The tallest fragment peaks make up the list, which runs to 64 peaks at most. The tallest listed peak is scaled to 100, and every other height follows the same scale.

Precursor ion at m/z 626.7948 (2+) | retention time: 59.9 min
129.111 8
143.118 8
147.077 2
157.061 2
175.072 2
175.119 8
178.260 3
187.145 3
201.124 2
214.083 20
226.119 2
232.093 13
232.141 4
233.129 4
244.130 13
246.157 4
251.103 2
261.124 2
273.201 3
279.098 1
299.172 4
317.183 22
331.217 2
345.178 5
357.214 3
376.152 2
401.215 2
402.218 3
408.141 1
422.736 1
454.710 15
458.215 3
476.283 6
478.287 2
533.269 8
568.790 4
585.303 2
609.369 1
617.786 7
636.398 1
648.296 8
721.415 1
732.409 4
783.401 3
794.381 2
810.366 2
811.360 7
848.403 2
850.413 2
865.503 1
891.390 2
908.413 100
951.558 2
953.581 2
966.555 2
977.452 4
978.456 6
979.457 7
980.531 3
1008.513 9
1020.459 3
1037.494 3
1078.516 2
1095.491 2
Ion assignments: 175.119: y1 +R, 246.157: y2 +A, 533.269: y5 +SAE, 648.296: y6 +D, 811.360: y7 +Y, 908.413: y8 +P, 454.710: y8^2, 1078.516: y10 +GI, 175.072: b2 +SS, 232.093: b3 +G, 345.178: b4 +I, 891.390: y8-NH3, 157.061: b2-H2O, 214.083: b3-H2O, 147.077: a2, 317.183: a4, 617.786: prec-H2O^2, 233.129: int(PY-CO), 251.103: int(YD-CO), 261.124: int(PY), 279.098: int(YD), 376.152: int(PYD)
Candidates, best first:
- SSGIPYDSAEAR, 0.99
Elemental formula: C52H81N15O21; Calculated mass: 1251.5731 Da; Precursor error: +1.5 ppm; Share of listed intensity explained: 63%; Backbone bonds with an ion: 8 of 11; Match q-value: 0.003; Observed mass: 1251.575 Da; Specificity: one end was not made by the enzyme; Stretches of unproven order: S8-E10

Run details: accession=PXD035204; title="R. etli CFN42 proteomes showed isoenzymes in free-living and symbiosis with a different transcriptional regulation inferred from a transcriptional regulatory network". Species sampled: Rhizobium etli CFN 42. The sample: strain: CFN42; material: free-living cells; setting: free-living culture; time: 6 h growth; medium: minimal medium with ammonium chloride and succinate. Digestion protease: trypsin. Fragmentation: HCD; instrument: LTQ.